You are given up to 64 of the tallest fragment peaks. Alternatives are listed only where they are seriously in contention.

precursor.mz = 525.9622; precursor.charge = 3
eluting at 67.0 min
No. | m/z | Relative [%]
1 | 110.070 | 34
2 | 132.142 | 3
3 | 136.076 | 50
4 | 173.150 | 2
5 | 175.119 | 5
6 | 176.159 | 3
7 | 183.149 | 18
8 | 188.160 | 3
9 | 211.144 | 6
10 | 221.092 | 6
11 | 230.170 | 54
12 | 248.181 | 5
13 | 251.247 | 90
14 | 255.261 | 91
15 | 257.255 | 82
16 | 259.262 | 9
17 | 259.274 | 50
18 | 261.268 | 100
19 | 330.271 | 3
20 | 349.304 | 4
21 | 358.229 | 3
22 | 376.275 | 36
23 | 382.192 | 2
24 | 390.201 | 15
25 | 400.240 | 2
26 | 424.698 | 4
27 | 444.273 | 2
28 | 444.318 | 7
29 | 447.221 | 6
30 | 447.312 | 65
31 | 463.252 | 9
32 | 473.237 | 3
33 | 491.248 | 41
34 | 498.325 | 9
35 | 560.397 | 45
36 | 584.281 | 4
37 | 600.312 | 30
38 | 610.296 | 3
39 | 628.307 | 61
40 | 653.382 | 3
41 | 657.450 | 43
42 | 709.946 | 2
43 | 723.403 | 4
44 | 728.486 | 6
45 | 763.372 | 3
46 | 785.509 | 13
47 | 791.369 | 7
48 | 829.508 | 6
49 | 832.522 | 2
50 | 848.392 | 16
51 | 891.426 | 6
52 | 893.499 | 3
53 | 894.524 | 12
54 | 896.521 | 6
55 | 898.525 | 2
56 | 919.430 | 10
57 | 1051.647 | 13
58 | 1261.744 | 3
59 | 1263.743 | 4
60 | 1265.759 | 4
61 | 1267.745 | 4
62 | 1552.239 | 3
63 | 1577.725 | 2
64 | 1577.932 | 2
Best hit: [TMT6plex]-C[Carbamidomethyl]THYGAPLAK[TMT6plex]
ID confidence: near certain
Calculated mass: 1574.8645 Da
Matched intensity: 50%
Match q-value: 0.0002
Precursor neutral mass: 1574.865 Da
Order not fixed by the main ion series: none
Peak assignments: 376.28 is y1 +K[TMT6plex] | 447.31 is y2 +A | 560.40 is y3 +L | 657.45 is y4 +P | 728.49 is y5 +A | 785.51 is y6 +G | 390.20 is b1 +[TMT6plex]-C[Carbamidomethyl] | 491.25 is b2 +T | 628.31 is b3 +H | 791.37 is b4 +Y | 848.39 is b5 +G | 424.70 is b5 2+ | 919.43 is b6 +A | 473.24 is b2-H2O | 610.30 is b3-H2O | 463.25 is a2 | 600.31 is a3 | 763.37 is a4 | 183.15 is internal PL-CO | 211.14 is internal PL | 221.09 is internal YG | 110.07 is immonium H | 136.08 is immonium Y | 230.17 is intact tag

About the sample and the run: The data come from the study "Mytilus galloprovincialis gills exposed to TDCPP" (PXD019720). Sample origin: Mytilus galloprovincialis. Recorded for this sample: run type: fraction series; material: gills; mixed conditions: control, solvent control (acetone) and TDCPP 10 µg/L at 7 and 28 days; extract: high pH reversed-phase peptide fraction; fraction: fraction 6. The peptides result from digestion with trypsin. Mass spectrometer: LTQ Orbitrap Elite.